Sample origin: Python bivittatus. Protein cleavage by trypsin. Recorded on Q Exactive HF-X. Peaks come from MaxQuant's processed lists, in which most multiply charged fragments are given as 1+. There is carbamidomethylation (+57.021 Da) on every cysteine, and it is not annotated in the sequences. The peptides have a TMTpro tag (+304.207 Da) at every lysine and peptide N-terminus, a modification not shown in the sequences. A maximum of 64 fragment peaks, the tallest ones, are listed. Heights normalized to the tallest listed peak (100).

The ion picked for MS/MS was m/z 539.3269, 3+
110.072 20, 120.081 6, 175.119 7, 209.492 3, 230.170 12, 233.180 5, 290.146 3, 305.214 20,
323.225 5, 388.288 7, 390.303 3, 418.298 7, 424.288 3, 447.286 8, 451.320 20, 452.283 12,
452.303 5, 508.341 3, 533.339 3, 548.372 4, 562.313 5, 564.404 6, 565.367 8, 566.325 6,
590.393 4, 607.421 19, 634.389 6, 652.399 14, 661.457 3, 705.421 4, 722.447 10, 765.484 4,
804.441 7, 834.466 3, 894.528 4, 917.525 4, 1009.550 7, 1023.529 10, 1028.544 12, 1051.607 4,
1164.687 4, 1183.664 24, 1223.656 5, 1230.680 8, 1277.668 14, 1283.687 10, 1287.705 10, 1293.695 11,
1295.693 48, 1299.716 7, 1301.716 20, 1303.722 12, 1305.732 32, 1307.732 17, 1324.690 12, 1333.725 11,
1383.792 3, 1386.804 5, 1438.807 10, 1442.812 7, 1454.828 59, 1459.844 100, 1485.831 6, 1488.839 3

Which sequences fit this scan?
FLSLEDRK
P(correct): 0.99
Next best: nothing close

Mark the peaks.
451.32 (y1+), 607.42 (y2+), 722.45 (y3+), 1051.61 (y6+), 1164.69 (y7+), 452.28 (b1+), 565.37 (b2+), 652.40 (b3+), 765.48 (b4+), 894.53 (b5+), 1009.55 (b6+), 590.39 (y2-NH3+), 705.42 (y3-NH3+), 834.47 (y4-NH3+), 634.39 (b3-H2O+), 424.29 (a1+), 120.08 (Imm-F), 305.21 (whole tag)

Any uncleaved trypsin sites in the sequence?
Missed after R7; count 1.

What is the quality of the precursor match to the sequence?
Compared with the calculated m/z (539.3270), the error amounts to -0.1 ppm.

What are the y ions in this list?
y1, y2, y3, y6 and y7.